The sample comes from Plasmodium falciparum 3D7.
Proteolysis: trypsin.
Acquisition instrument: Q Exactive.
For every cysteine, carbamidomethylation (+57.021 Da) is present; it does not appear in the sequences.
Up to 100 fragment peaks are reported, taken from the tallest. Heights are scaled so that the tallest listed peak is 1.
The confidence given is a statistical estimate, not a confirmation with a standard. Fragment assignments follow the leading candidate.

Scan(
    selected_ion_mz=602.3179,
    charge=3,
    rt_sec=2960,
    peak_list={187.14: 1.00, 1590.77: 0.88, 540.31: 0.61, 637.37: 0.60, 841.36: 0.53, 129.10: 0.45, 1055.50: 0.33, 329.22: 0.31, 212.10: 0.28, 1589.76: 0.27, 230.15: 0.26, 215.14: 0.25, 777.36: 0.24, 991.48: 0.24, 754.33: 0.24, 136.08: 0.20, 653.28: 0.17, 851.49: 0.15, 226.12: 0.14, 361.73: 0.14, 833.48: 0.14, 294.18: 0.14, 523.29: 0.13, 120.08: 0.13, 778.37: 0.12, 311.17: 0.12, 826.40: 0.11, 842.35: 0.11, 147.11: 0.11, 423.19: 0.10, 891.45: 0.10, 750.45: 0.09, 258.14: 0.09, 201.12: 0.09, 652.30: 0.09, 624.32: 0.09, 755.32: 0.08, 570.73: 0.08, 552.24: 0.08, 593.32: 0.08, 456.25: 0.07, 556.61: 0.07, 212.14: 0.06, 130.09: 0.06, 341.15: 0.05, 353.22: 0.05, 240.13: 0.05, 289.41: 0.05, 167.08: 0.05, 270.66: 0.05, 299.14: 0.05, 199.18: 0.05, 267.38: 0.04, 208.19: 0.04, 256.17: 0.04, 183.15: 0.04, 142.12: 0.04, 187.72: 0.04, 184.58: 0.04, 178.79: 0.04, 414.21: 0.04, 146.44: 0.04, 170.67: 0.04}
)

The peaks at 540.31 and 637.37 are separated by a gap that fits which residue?
The gap comes to 97.06. The residue that fits is proline (P), residue mass 97.05.

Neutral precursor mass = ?
By the relation M = (m/z − 1.00728) × 3, M is 1803.932 Da.

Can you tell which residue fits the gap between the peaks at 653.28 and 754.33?
The difference is 101.05, which corresponds to threonine (T), residue mass 101.05.

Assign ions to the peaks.
147.11,y1
423.19,y3
212.10,y3²⁺
552.24,y4
653.28,y5
754.33,y6
841.36,y7
1055.50,y9
230.15,b2
329.22,b3
540.31,b5
270.66,b5²⁺
637.37,b6
750.45,b7
851.49,b8
129.10,y1-H2O
130.09,y1-NH3
258.14,y2-H2O
777.36,y7-CH4SO
624.32,y11-H2O²⁺
212.14,b2-H2O
523.29,b5-NH3
833.48,b8-H2O
187.14,internal LT-CO
201.12,internal IS
215.14,internal LT
311.17,internal VPN

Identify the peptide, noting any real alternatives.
{"TKVPNPLTISTTEM(ox)EK": 0.99}

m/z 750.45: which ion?
m/z: 750.45 | Ion: b7 | Description: the first 7 residues (TKVPNPL), charge 1+

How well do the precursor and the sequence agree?
Compared with the calculated m/z (602.3169), the error amounts to +1.7 ppm.

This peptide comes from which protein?
Merozoite surface protein 1 (MSP1, Q8I0U8), residues 986 to 1001.

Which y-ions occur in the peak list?
y1, y3, y4, y5, y6, y7 and y9.